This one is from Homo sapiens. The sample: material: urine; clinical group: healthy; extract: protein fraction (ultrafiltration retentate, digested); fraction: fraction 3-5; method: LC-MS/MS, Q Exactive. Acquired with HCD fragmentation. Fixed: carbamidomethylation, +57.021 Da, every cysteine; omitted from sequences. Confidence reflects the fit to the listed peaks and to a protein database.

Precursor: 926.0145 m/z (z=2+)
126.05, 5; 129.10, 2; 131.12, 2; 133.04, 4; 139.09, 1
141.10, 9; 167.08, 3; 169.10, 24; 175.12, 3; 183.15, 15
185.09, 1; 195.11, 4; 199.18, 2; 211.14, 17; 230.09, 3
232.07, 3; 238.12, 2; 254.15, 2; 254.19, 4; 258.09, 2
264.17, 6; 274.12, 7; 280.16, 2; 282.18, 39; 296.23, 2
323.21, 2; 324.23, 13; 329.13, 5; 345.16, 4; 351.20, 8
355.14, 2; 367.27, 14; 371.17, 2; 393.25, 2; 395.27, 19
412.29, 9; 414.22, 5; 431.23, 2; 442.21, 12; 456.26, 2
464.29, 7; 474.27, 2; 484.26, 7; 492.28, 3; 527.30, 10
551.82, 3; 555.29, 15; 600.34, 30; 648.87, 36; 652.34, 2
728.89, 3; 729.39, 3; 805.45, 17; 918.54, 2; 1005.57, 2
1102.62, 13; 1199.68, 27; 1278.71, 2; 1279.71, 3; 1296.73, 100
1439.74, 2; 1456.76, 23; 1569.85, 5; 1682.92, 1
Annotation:
  175.12 y1 +R
  805.45 y7
  918.54 y8 +I
  1005.57 y9 +S
  1102.62 y10 +P
  551.82 y10^2
  1199.68 y11 +P
  600.34 y11^2
  1296.73 y12 +P
  648.87 y12^2
  1456.76 y13 +C
  728.89 y13^2
  1569.85 y14 +I
  1682.92 y15 +I
  169.10 b2 +AP
  282.18 b3 +I
  395.27 b4 +I
  555.29 b5 +C
  652.34 b6 +P
  1278.71 y12-H2O
  1279.71 y12-NH3
  1439.74 y13-NH3
  264.17 b3-H2O
  141.10 a2
  254.19 a3
  367.27 a4
  527.30 a5
  167.08 internal PS-H2O
  183.15 internal PI-CO
  185.09 internal PS
  195.11 internal PP
  211.14 internal PI
  230.09 internal CP-CO
  258.09 internal CP
  274.12 internal IC
  324.23 internal PII
  355.14 internal CPP
  371.17 internal ICP
  484.26 internal PIIC
  492.28 internal PPPSI
  133.04 imm C(cam)
  729.39 y13^2 13C
Possible sequences:
  APIICPPPSIPTFATLR	0.99
Mods: only the fixed ones | Mass error: +1.1 ppm | Explained intensity: 86% | Cleavages seen: 10 of 16 | From protein: Beta-2-glycoprotein 1 (APOH, P02749) | Protein positions: 138-154 | Taxon: Homo sapiens | Neutral mass: 1850.014 Da | Residues whose order the peaks leave open: A1-P2, P11-L16